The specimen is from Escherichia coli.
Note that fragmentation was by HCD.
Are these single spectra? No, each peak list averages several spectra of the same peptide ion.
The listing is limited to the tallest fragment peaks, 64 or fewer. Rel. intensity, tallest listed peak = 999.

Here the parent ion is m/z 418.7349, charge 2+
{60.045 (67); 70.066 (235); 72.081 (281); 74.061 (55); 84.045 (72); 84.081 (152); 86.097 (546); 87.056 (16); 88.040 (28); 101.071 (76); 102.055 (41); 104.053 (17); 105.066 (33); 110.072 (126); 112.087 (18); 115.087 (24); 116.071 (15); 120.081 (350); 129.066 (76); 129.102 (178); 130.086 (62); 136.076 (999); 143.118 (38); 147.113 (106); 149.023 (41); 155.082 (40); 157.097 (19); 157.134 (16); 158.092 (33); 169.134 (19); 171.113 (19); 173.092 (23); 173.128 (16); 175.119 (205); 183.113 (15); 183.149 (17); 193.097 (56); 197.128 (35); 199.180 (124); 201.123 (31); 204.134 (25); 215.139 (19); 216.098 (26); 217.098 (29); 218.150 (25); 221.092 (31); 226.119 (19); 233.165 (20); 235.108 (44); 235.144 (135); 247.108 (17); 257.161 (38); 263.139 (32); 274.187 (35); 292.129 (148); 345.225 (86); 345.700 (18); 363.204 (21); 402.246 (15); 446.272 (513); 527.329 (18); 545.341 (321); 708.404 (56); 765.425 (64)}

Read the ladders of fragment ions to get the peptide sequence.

The 2+ precursor at m/z 418.7349 corresponds to a neutral mass of 835.455 Da.

y ladder from the C-terminus, baseline water + proton = 19.018:
y1 175.119: +156.101 = R
y2 274.187: +99.068 = V
y3 345.225: +71.038 = A
y4 446.272: +101.047 = T
y5 545.341: +99.069 = V
y6 708.404: +163.063 = Y
y7 765.425: +57.021 = G
Interval from the last y ion to the full peptide (MH+): 71.04 = A

Beginning at a proton (1.007), read the b ions from the N-terminus:
b? 129.066: +128.059 = a gap that may be Q, or A + G (this step gives no order)
b? 292.129: +163.063 = Y

AGYVTAVR matches; calculated mass 835.455 Da.

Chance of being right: 99%
Interpreted peaks: 72.081 imm(V), 74.061 imm(T), 101.071 a2, 112.087 imm(R-NH3), 129.066 b2, 136.076 imm(Y), 143.118 int AV-CO, 155.082 int TA-H2O, 158.092 y1-NH3, 171.113 int AV, 173.092 int TA, 173.128 int VT-CO, 175.119 y1, 183.113 int VT-H2O, 193.097 int GY-CO, 201.123 int VT, 221.092 int GY, 235.144 int YV-CO, 257.161 y2-NH3, 263.139 int YV, 274.187 y2, 292.129 b3, 345.225 y3, 345.700 y6-H2O++, 446.272 y4, 527.329 y5-H2O, 545.341 y5, 708.404 y6, 765.425 y7